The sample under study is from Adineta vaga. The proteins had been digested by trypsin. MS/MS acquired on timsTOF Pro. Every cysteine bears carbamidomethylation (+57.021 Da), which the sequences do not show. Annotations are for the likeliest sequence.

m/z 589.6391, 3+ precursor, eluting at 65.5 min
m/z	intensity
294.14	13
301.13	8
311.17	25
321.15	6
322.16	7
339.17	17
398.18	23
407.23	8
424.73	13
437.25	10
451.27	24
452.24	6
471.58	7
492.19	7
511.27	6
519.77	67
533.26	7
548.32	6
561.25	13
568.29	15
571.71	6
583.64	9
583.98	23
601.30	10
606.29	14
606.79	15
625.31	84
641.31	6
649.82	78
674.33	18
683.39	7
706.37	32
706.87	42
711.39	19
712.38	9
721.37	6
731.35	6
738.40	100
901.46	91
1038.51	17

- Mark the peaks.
  437.25 [y3+]; 568.29 [y4+]; 625.31 [y5+]; 738.40 [y6+]; 901.46 [y7+]; 1038.51 [y8+]; 519.77 [y8++]; 601.30 [y9++]; 649.82 [y10++]; 706.37 [y11++]; 321.15 [y2-NH3+]; 721.37 [y6-NH3+]; 641.31 [y10-NH3++]; 339.17 [b3-NH3+]; 451.27 [b4-H2O+]; 548.32 [b5-H2O+]; 711.39 [b6-H2O+]; 424.73 [b7-H2O++]; 583.64 [parent-H2O+++]; 301.13 [int(YH)]; 398.18 [int(PYH)]; 511.27 [int(LPYH)]; 561.25 [int(PYHY)]; 674.33 [int(PYHYL)]; 731.35 [int(PYHYLG)]; 706.87 [y11++ isotope]

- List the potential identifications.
    QNILPYHYLGMVYR (99%)